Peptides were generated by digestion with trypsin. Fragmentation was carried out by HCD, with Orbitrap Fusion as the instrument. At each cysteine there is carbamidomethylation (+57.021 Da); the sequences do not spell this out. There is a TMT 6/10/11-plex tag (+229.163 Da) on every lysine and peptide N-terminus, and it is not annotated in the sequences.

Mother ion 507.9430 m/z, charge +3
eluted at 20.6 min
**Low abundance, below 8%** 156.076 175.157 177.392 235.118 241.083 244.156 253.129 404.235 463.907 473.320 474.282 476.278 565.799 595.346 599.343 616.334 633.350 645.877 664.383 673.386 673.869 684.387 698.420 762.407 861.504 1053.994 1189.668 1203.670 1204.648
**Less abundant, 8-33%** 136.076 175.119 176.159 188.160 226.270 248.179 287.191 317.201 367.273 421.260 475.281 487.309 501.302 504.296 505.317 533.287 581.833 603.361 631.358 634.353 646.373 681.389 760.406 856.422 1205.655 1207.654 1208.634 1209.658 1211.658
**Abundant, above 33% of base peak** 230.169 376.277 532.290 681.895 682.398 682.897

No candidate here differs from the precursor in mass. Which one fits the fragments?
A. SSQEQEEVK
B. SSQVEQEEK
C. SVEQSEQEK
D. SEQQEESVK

Select B (SSQVEQEEK).

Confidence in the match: 0.99
Ion assignments: 376.277 is y1, 505.317 is y2, 634.353 is y3, 762.407 is y4, 317.201 is b1, 404.235 is b2, 532.290 is b3, 631.358 is b4, 760.406 is b5, 487.309 is y2-H2O, 244.156 is y2-H2O^2, 504.296 is a3, 603.361 is a4, 230.169 is cleaved tag